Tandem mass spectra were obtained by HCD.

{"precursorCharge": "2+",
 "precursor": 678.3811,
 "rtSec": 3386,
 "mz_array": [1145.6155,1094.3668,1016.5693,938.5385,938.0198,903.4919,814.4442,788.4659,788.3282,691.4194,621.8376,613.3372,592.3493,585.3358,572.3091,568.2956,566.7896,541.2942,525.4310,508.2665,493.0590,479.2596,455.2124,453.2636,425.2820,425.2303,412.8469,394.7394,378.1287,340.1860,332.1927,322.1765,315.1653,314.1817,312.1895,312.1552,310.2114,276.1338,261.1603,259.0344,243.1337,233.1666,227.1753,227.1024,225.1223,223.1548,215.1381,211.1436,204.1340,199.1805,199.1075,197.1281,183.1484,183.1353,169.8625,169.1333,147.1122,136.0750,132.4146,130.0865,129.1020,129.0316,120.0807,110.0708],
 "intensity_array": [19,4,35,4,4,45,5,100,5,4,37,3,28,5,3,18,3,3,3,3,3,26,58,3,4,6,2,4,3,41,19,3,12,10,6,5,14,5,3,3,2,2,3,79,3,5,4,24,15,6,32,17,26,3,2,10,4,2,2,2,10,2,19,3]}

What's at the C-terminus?
K (lysine).

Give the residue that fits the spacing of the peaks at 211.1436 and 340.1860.
The step is 129.0424; glutamate (E) has residue mass 129.0426 and matches it.

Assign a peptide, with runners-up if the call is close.
LPEIDPVLFQGK (confidence 99%)

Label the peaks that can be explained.
m/z 147.1122: y1
m/z 204.1340: y2
m/z 332.1927: y3
m/z 479.2596: y4
m/z 592.3493: y5
m/z 691.4194: y6
m/z 788.4659: y7
m/z 394.7394: y7 2+
m/z 903.4919: y8
m/z 1016.5693: y9
m/z 1145.6155: y10
m/z 621.8376: y11 2+
m/z 211.1436: b2
m/z 340.1860: b3
m/z 568.2956: b5
m/z 129.1020: y1-H2O
m/z 130.0865: y1-NH3
m/z 314.1817: y3-H2O
m/z 315.1653: y3-NH3
m/z 322.1765: b3-H2O
m/z 183.1484: a2
m/z 312.1895: a3
m/z 169.1333: internal-PV-CO
m/z 197.1281: internal-PV
m/z 199.1075: internal-PE-CO
m/z 215.1381: internal-EI-CO
m/z 225.1223: internal-EI-H2O
m/z 227.1024: internal-PE
m/z 233.1666: internal-LF-CO
m/z 243.1337: internal-EI
m/z 261.1603: internal-LF
m/z 276.1338: internal-FQ
m/z 310.2114: internal-PVL
m/z 312.1552: internal-DPV
m/z 455.2124: internal-PEID
m/z 585.3358: internal-PVLFQ
m/z 120.0807: immonium F

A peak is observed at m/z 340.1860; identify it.
Ion: b3. m/z: 340.1860. Corresponds to the first 3 residues (LPE), charge 1+.

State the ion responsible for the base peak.
At m/z 788.4659 the ion is y7, which denotes the last 7 residues (PVLFQGK), charge 1+.